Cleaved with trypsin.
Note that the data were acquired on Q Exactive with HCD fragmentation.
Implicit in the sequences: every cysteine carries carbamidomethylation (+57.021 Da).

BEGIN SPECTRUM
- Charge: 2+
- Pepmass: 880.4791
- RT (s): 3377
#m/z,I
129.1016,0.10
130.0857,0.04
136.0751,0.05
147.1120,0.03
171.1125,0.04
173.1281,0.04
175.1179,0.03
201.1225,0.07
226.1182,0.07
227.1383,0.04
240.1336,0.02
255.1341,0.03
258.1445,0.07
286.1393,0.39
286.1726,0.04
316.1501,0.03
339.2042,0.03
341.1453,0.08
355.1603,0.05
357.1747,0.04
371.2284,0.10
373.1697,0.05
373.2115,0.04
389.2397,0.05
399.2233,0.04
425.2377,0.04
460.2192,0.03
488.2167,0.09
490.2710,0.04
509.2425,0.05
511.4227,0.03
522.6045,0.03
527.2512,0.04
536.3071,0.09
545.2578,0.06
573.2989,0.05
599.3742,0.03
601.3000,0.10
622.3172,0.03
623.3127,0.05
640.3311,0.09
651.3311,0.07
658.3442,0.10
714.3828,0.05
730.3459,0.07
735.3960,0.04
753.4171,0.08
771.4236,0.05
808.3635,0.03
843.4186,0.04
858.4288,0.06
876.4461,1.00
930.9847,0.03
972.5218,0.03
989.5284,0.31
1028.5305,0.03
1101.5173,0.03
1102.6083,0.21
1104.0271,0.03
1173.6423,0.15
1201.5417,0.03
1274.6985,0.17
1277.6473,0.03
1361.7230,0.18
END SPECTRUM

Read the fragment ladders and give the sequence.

The precursor m/z of 880.4791 at charge 2+ translates to a neutral mass of 1758.944 Da.

y ions: C-terminus first, starting mass water plus a proton (19.018):
y1 147.1120: +128.0942 = K
y3 389.2397: +242.1277 = a gap that fits E + L/I, or K + N (order open)
y4 536.3071: +147.0674 = F
y5 651.3311: +115.0240 = D
y7 876.4461: +225.1150 = a gap that fits P + Q (order open)
y8 989.5284: +113.0823 = L/I
y9 1102.6083: +113.0799 = L/I
y10 1173.6423: +71.0340 = A
y11 1274.6985: +101.0562 = T
y12 1361.7230: +87.0245 = S
MH+ - last y ion: 398.23 = a stretch of undetermined residues

b series, N-terminal residue first, counted from a proton (1.007):
b2 171.1125: +170.1052 = a gap that fits A + V, or G + L/I (order open)
b3 286.1393: +115.0268 = D
b4 399.2233: +113.0840 = L/I
b 658.3442: +259.1209 = a gap that fits K + M (order open)
b 771.4236: +113.0794 = L/I

From these steps alone: <170.1052>DLSTALL<225.1150>DF<242.1277>K. Each L may be isoleucine.

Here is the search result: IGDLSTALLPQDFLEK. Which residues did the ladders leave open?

- IG: calculated 170.106, observed 170.1052
- PQ: calculated 225.111, observed 225.1150
- LE: calculated 242.127, observed 242.1277
Its calculated mass is 1758.940 Da, and the precursor gives 1758.944.

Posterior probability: 99%
Labelled peaks: y1 +K at 147.1120, y3 +LE at 389.2397, y4 +F at 536.3071, y5 +D at 651.3311, y7 +PQ at 876.4461, y8 +L at 989.5284, y9 +L at 1102.6083, y10 +A at 1173.6423, y11 +T at 1274.6985, y12 +S at 1361.7230, b2 +IG at 171.1125, b3 +D at 286.1393, b4 +L at 399.2233, b7 +STA at 658.3442, b8 +L at 771.4236, y1-H2O at 129.1016, y1-NH3 at 130.0857, y3-H2O at 371.2284, y7-H2O at 858.4288, b7-H2O at 640.3311, b8-H2O at 753.4171, a3 at 258.1445, int. LS-CO at 173.1281, int. LS at 201.1225, int. PQ at 226.1182, int. DLS at 316.1501, int. LPQ at 339.2042, int. PQD at 341.1453, int. GDLS at 373.1697, int. PQDF at 488.2167, int. PQDFL at 601.3000